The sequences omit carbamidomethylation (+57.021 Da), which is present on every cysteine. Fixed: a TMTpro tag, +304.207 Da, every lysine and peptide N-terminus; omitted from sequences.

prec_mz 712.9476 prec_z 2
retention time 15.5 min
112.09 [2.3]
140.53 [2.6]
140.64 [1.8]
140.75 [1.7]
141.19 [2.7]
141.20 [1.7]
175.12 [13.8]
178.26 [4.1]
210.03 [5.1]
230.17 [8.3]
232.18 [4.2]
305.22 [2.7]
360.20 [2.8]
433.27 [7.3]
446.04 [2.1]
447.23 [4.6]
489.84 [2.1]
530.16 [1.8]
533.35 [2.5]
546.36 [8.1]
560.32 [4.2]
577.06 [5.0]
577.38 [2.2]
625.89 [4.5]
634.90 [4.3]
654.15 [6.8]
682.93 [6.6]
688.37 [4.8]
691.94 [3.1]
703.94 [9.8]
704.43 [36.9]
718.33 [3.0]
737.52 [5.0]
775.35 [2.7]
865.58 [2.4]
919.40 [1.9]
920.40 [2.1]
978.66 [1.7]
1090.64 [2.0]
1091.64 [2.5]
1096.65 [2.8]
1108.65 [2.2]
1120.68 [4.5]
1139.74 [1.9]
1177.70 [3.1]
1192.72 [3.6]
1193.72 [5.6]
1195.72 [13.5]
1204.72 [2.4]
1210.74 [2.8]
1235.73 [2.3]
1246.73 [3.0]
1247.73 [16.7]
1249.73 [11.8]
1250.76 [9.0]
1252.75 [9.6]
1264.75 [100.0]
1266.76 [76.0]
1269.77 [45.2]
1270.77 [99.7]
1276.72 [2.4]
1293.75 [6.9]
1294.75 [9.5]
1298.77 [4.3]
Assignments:
175.12  y1 +R
360.20  y3 +GQ
447.23  y4 +S
560.32  y5 +L
688.37  y6 +Q
737.52  b1 +K
865.58  b2 +Q
978.66  b3 +L
533.35  b4^2 +S
625.89  b6^2 +GQ
703.94  precursor-H2O^2
704.43  precursor-NH3^2
112.09  immonium R-NH3
305.22  cleaved tag
ID: KQLSGQR - 99%
Molecular formula: C49[13C]14H111N15[15N]4O17 | Theoretical neutral mass: 1423.8756 Da | Mass error: +3.5 ppm | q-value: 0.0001 | Source protein: Four and a half LIM domains protein 2 (Fhl2, O70433) | Residues whose order the peaks leave open: G5-Q6

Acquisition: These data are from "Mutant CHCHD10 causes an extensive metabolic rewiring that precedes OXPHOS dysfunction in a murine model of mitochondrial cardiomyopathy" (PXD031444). The sample derives from Mus musculus. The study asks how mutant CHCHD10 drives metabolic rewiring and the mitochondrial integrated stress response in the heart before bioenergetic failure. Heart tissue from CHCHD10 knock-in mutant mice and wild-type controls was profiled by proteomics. Sample conditions: material: heart. Proteins were digested with trypsin. Instrument = Orbitrap Fusion Lumos; fragmentation = HCD.